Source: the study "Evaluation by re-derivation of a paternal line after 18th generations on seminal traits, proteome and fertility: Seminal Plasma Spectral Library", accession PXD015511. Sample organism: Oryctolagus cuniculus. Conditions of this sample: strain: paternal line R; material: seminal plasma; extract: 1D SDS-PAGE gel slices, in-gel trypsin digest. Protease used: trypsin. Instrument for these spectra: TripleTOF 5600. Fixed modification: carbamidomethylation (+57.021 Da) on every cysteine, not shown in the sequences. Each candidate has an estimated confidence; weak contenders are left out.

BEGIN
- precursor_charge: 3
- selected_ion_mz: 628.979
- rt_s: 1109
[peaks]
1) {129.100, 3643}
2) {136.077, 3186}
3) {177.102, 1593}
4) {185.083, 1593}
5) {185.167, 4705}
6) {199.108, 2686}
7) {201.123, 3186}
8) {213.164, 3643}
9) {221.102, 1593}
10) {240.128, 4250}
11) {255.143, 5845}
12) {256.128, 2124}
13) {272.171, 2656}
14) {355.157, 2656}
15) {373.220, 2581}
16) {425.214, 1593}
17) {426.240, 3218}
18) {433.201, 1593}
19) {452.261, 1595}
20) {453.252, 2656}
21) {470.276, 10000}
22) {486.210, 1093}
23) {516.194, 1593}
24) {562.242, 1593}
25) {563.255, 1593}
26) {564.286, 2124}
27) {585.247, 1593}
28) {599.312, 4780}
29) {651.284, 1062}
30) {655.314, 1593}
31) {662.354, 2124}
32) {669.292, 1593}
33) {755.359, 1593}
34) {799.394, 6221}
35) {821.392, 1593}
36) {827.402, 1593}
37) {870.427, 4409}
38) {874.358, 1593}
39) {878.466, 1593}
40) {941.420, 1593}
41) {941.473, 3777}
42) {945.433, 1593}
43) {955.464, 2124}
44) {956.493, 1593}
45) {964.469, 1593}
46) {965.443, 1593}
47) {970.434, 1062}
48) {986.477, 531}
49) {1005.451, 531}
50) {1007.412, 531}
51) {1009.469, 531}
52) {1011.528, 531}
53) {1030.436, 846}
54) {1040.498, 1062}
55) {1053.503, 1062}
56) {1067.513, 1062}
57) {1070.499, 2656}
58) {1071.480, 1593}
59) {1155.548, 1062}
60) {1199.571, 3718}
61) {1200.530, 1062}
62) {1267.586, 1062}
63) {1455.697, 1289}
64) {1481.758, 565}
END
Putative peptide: LVTDEKEEAAAEEPTPR
Assignment confidence: secure, 99%
Close rivals: none close
PTMs: none | Formula: C79H129N21O32 | Intensity explained: 48% | Bond coverage: 10 of 16 | Organism: Oryctolagus cuniculus | Measured neutral mass: 1883.915 Da | Residues whose order the peaks leave open: L1-V2, T3-K6, A11-E12, P16-R17
Fragment assignments:
470.276 → y4
799.394 → y7
255.143 → y2-NH3
599.312 → y5
185.167 → a2
870.427 → y8
941.473 → y9
1199.571 → y11
213.164 → b2
201.123 → internal-VT
199.108 → internal-PT
272.171 → y2
453.252 → y4-NH3
1070.499 → y10
373.220 → y3
452.261 → y4-H2O
655.314 → y12-H2O^2
1053.503 → y10-NH3